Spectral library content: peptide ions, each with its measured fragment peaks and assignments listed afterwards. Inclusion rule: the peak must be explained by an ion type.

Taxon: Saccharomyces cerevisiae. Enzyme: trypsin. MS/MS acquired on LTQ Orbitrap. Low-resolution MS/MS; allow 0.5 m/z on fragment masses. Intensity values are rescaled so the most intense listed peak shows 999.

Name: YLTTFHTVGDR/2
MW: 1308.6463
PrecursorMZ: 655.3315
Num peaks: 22
249.20 49 a2
347.22 49 y3
416.39 44 y7²⁺
446.26 52 y4
508.32 108 y9-H2O²⁺
517.27 309 y9²⁺
547.26 172 y5
608.34 41 b5-H2O
646.53 999 p-H2O²⁺
666.41 50 y6-H2O
684.38 328 y6
685.46 62 y6+i
735.35 95 a6
763.29 79 b6
831.37 154 y7
832.51 39 y7+i
864.55 40 b7
932.45 130 y8
963.56 39 b8
1033.47 192 y9
1034.54 61 y9+i
1135.49 70 b10
Probability correct: 99%